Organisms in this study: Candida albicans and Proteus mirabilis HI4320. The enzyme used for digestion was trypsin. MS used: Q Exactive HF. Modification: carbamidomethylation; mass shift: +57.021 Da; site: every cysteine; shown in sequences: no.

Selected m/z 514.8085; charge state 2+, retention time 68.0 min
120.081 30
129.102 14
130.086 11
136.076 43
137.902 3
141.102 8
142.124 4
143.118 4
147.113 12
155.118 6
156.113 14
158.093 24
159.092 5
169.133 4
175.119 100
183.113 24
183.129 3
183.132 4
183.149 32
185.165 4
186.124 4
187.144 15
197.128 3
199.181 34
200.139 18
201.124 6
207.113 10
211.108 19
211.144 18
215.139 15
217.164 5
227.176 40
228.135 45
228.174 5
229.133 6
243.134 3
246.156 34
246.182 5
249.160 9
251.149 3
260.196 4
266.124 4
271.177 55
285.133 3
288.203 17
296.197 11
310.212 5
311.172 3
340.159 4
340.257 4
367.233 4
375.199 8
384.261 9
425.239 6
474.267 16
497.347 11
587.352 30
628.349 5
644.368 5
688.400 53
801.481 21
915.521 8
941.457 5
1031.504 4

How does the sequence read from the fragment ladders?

A precursor at m/z 514.8085 with charge 2+ means a neutral mass of 1027.602 Da.

y ions read from the C-terminal end; the starting point is water plus a proton (19.018):
y1 175.119: +156.101 = R
y2 246.156: +71.037 = A
y3 375.199: +129.043 = E
y4 474.267: +99.068 = V
y5 587.352: +113.085 = L/I
y6 688.400: +101.048 = T
y7 801.481: +113.081 = L/I
y8 915.521: +114.040 = N
Remainder from the last y ion to MH+: 113.09 = L/I

The matched sequence, LNITLVEAR, has a theoretical mass of 1027.603 Da. The ladders do not distinguish L from I.

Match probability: 99%
Fragment assignments:
m/z 158.093: y1-17
m/z 175.119: y1
m/z 187.144: internal-IT-28
m/z 197.128: internal-IT-18
m/z 200.139: a2
m/z 211.108: b2-17
m/z 215.139: internal-IT
m/z 228.135: b2
m/z 229.133: y2-17
m/z 246.156: y2
m/z 375.199: y3
m/z 425.239: b4-17
m/z 474.267: y4
m/z 587.352: y5
m/z 688.400: y6
m/z 801.481: y7
m/z 915.521: y8